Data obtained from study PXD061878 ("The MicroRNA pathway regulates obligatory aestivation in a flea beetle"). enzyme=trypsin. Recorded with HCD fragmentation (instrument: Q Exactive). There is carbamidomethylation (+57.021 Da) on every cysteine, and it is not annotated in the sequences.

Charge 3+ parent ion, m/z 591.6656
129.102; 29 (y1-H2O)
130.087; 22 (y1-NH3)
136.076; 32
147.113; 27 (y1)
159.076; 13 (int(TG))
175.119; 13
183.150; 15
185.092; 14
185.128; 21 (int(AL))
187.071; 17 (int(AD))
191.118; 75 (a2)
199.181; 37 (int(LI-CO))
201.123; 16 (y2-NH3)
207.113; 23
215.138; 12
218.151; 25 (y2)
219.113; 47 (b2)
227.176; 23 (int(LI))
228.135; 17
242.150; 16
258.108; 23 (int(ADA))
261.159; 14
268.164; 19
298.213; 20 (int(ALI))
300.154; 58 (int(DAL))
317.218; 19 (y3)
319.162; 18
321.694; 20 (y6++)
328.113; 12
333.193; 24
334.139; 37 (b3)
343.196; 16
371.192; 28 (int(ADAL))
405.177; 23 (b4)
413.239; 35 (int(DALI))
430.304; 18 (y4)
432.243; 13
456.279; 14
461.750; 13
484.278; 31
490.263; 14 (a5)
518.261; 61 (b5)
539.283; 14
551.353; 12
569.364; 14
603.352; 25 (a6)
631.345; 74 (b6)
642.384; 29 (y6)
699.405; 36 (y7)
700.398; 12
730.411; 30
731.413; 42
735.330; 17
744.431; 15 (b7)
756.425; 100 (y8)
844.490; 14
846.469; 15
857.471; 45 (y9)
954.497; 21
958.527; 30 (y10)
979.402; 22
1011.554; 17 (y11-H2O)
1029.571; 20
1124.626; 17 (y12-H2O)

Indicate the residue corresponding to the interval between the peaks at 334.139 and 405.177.
The residue matching the gap of 71.038 is alanine (A), residue mass 71.037.

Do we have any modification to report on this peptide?
None.

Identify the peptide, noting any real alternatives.
FADALIIATTGGPDLVAK
Conf.: 99%
Other candidates: none found

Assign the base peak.
What appears at m/z 756.425 is y8, namely the last 8 residues (GGPDLVAK), charge 1+.

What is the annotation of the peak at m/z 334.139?
The identity of the m/z 334.139 peak is b3: the first 3 residues (FAD), charge 1+.